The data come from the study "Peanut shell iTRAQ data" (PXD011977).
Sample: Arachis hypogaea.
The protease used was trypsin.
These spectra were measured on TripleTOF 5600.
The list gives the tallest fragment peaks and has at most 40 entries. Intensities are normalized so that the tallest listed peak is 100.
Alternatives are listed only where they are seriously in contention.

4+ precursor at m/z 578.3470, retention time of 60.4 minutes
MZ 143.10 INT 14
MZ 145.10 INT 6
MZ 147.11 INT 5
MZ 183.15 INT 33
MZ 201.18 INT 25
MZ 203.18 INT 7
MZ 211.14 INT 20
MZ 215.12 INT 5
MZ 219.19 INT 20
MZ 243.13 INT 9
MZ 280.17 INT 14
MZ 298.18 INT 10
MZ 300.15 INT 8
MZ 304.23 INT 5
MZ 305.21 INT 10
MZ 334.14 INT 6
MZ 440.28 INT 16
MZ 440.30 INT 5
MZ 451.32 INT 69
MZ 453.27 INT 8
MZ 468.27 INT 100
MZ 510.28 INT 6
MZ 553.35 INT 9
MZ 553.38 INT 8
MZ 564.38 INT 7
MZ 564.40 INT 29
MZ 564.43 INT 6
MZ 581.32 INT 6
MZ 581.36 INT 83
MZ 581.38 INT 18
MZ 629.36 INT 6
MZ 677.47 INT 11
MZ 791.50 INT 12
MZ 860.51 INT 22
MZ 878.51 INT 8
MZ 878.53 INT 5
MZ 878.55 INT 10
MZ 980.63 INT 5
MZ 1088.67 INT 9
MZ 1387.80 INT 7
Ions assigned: 451.32 y1 | 564.40 y2 | 468.27 b1 | 581.36 b2 | 791.50 b4 | 878.53 b5 | 1088.67 b7 | 1387.80 b10 | 860.51 b5-18 | 440.28 a1 | 183.15 int LP-28 | 211.14 int LP | 243.13 int LE | 300.15 int LEG | 334.14 int EGF | 453.27 int PILE | 305.21 whole tag
Possible identities:
  [iTRAQ8plex]-YLPLSPILEGFVILK[iTRAQ8plex] | near certain
Modifications: an iTRAQ 8-plex tag on the N-terminus and an iTRAQ 8-plex tag on K15
Elemental formula: C99[13C]14H184N22[15N]2O26
Theoretical neutral mass: 2309.4224 Da
Error: -27.5 ppm
Share of listed intensity explained: 67%
Bond coverage: 8 of 14
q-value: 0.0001
Protein's organism: Arachis hypogaea
Observed mass: 2309.359 Da
Residues whose order the peaks leave open: P3-L4, P6-I7, L8-G10, F11-I13